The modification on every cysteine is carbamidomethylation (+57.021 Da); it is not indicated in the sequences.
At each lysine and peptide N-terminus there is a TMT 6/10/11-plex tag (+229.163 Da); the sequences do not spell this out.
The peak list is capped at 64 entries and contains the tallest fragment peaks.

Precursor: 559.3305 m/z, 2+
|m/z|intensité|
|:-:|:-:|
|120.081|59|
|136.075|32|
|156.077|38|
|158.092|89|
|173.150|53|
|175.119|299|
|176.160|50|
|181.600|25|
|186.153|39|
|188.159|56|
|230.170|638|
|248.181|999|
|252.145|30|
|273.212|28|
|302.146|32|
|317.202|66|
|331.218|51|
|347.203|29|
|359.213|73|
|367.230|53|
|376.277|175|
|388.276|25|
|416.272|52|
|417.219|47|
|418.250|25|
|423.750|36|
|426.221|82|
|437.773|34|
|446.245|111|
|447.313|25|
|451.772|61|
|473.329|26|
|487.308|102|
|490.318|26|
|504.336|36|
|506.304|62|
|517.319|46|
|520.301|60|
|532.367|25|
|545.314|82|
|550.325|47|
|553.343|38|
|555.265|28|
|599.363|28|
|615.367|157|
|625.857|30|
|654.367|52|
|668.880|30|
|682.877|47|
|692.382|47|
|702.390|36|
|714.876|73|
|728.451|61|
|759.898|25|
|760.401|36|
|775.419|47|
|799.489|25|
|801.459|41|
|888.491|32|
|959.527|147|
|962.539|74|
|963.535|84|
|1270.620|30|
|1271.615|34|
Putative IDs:
- SVAQLAGSR (firm)
Mods: only the fixed ones
Chemical formula: C44[13C]4H85N14[15N]O15
Theoretical neutral mass: 1116.6454 Da
Error: +0.9 ppm
Explained intensity: 33%
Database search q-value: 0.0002
Precursor neutral mass: 1116.646 Da
Labelled peaks: 158.092 (y1-17) | 175.119 (y1) | 230.170 (tag ion) | 302.146 (y3-17) | 317.202 (b1) | 388.276 (a2) | 416.272 (b2) | 487.308 (b3) | 550.325 (precursor-18^2+) | 615.367 (b4) | 702.390 (y7) | 728.451 (b5) | 799.489 (b6) | 801.459 (y8)

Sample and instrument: Biological source: Rattus norvegicus. The sample: material: whole brain. Digestion was done with trypsin. Fragmentation was carried out by HCD, with Orbitrap Fusion as the instrument.